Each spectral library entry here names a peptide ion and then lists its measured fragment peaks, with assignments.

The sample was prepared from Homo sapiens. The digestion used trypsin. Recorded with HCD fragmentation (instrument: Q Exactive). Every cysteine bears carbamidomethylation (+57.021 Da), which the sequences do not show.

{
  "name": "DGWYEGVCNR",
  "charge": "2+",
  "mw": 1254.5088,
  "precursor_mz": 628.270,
  "mass": [87.056, 88.041, 101.073, 102.056, 104.054, 110.073, 112.089, 115.088, 120.082, 129.068, 129.104, 130.069, 130.088, 133.064, 136.078, 147.114, 155.085, 159.094, 175.121, 186.091, 186.127, 187.087, 197.132, 201.126, 202.087, 211.986, 215.142, 216.101, 217.089, 226.123, 232.147, 233.168, 235.110, 243.138, 244.096, 245.082, 247.080, 249.125, 250.121, 258.097, 263.105, 272.179, 276.169, 277.125, 278.119, 283.183, 293.121, 313.133, 331.150, 341.125, 359.138, 360.102, 387.147, 418.228, 449.199, 474.250, 498.802, 516.183, 547.279, 548.274, 601.288, 603.298, 605.290, 610.307, 611.325, 619.318, 625.296, 636.250, 650.307, 654.242, 661.310, 696.336, 714.423, 716.330, 718.316, 732.349, 734.334, 749.334, 767.353, 797.360, 803.388, 806.399, 838.386, 847.363, 864.410, 882.397, 897.401, 899.459, 901.485, 931.449, 977.466, 994.432, 995.473, 996.597, 997.559, 1012.524, 1013.461, 1014.448, 1030.537, 1046.487],
  "ab": [3, 5, 11, 9, 14, 16, 3, 5, 35, 4, 33, 4, 6, 3, 30, 15, 4, 100, 22, 3, 6, 9, 6, 7, 4, 5, 24, 4, 4, 4, 4, 12, 23, 8, 7, 5, 4, 3, 7, 8, 9, 3, 5, 3, 5, 9, 5, 4, 4, 8, 25, 7, 6, 5, 12, 3, 26, 11, 3, 7, 3, 5, 48, 3, 3, 8, 3, 4, 5, 7, 7, 6, 25, 4, 14, 14, 47, 4, 12, 8, 10, 3, 4, 14, 5, 10, 54, 5, 3, 4, 3, 12, 4, 19, 3, 4, 10, 3, 4, 4],
  "label": ["imm N", "a1+", "", "imm E", "", "", "imm R-NH3", "", "", "", "", "", "", "", "imm Y", "", "", "imm W", "y1+", "", "", "", "", "", "", "", "", "", "", "", "", "", "", "", "", "", "", "", "", "", "", "", "", "", "", "", "", "", "", "b3-H2O+", "b3+", "", "", "", "y3+", "", "", "", "", "", "", "", "y5+", "", "", "", "", "", "", "", "", "", "", "y6-H2O+", "", "", "y6+", "", "", "", "", "", "", "", "", "", "y7+", "", "", "", "", "", "", "", "", "", "", "", "", ""]
}
P(correct): 99%

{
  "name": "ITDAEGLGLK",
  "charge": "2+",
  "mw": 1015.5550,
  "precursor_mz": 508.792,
  "mass": [72.082, 74.061, 84.045, 84.082, 86.085, 86.098, 87.057, 88.040, 101.073, 102.056, 104.054, 110.073, 115.052, 120.082, 127.088, 129.068, 129.104, 130.068, 130.087, 132.078, 133.062, 136.077, 142.124, 143.122, 147.115, 148.076, 159.078, 171.114, 175.120, 183.116, 185.092, 185.166, 187.073, 187.113, 187.146, 193.100, 195.089, 197.131, 201.126, 204.136, 209.058, 212.108, 213.163, 213.550, 215.143, 217.138, 221.094, 226.085, 228.136, 229.121, 242.152, 243.111, 244.094, 255.156, 258.150, 260.146, 260.201, 294.169, 317.221, 332.129, 347.229, 351.205, 356.196, 358.212, 384.177, 393.200, 394.213, 395.177, 442.766, 447.246, 487.331, 491.268, 491.770, 524.291, 534.275, 547.345, 571.321, 588.378, 591.283, 597.334, 616.366, 633.340, 639.321, 658.339, 661.399, 675.372, 687.404, 690.348, 701.397, 774.471, 786.385, 787.417, 802.441, 803.428, 821.480, 853.433, 885.486, 903.484, 904.472, 912.525],
  "ab": [21, 4, 8, 8, 3, 100, 8, 10, 9, 6, 5, 8, 2, 16, 2, 3, 19, 2, 8, 14, 3, 32, 5, 2, 17, 2, 5, 3, 7, 2, 3, 12, 4, 2, 10, 2, 6, 4, 9, 3, 3, 3, 5, 3, 7, 3, 4, 7, 3, 3, 3, 9, 5, 2, 3, 2, 5, 3, 3, 2, 5, 3, 2, 4, 2, 3, 2, 2, 2, 2, 2, 3, 5, 3, 7, 3, 3, 2, 4, 3, 4, 4, 3, 2, 7, 3, 6, 3, 3, 12, 2, 4, 16, 7, 3, 5, 3, 13, 5, 4],
  "label": ["", "imm T", "imm E-H2O", "imm K-NH3", "", "imm L/I", "", "imm D", "", "imm E", "", "", "", "", "", "", "y1-H2O+", "", "y1-NH3+", "", "", "", "", "", "y1+", "", "", "", "", "", "", "", "", "", "a2+", "", "", "b2-H2O+", "", "", "", "", "", "", "b2+", "", "", "", "int GLG", "", "", "", "", "", "", "", "y2+", "", "y3+", "", "", "", "", "", "", "", "", "", "", "", "y5+", "", "", "", "", "", "", "", "", "", "y6+", "", "", "", "", "", "y7+", "", "", "", "", "", "y8+", "", "", "", "y9-H2O+", "y9+", "", ""]
}
P(correct): 99%

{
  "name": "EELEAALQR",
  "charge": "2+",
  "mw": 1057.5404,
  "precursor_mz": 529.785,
  "mass": [84.046, 84.082, 86.097, 87.056, 88.040, 101.072, 102.056, 104.054, 110.072, 120.083, 127.088, 129.104, 130.088, 136.077, 147.115, 157.136, 158.097, 167.084, 173.130, 175.091, 175.121, 183.115, 185.132, 185.163, 186.090, 186.126, 187.110, 187.146, 195.079, 200.144, 201.089, 201.127, 202.086, 213.090, 213.160, 215.141, 216.101, 226.125, 228.139, 230.080, 231.102, 235.115, 241.086, 243.140, 253.169, 259.096, 260.201, 266.161, 270.192, 303.178, 314.177, 315.176, 326.178, 343.167, 347.708, 354.172, 363.206, 403.200, 416.271, 418.209, 451.214, 487.307, 498.286, 515.269, 521.293, 538.303, 547.313, 558.341, 616.382, 617.373, 628.349, 629.342, 646.361, 661.358, 669.374, 670.347, 687.384, 694.399, 701.371, 715.463, 716.457, 725.396, 730.372, 745.412, 748.389, 749.381, 799.393, 800.470, 814.469, 817.417, 830.440, 834.449, 840.437, 858.470, 862.450, 863.427, 874.469, 944.481, 945.506, 946.495],
  "ab": [7, 7, 100, 6, 3, 4, 12, 2, 8, 6, 4, 13, 5, 10, 9, 8, 2, 2, 4, 3, 13, 4, 7, 2, 2, 2, 3, 3, 2, 2, 2, 7, 3, 4, 2, 4, 3, 2, 3, 8, 9, 3, 6, 8, 3, 12, 4, 2, 2, 11, 6, 2, 2, 7, 3, 5, 9, 3, 4, 6, 2, 12, 3, 2, 2, 2, 3, 24, 9, 4, 13, 3, 8, 3, 3, 2, 15, 3, 2, 8, 2, 4, 3, 8, 2, 2, 2, 11, 3, 3, 2, 4, 2, 2, 7, 4, 7, 2, 8, 3],
  "label": ["imm E-H2O", "", "imm L/I", "", "", "imm Q", "a1+", "", "", "", "", "", "", "", "", "", "y1-NH3+", "", "", "", "y1+", "", "", "", "", "", "", "", "", "", "", "", "", "", "", "", "", "", "", "", "a2+", "", "b2-H2O+", "", "", "b2+", "", "", "", "y2+", "int LEA", "", "", "", "", "b3-H2O+", "", "", "y3+", "", "", "y4+", "", "", "", "", "", "y5+", "", "", "", "", "", "", "y6-H2O+", "", "y6+", "", "", "", "", "", "", "", "", "", "", "y7+", "", "", "", "", "", "", "", "", "", "", "", ""]
}
P(correct): 99%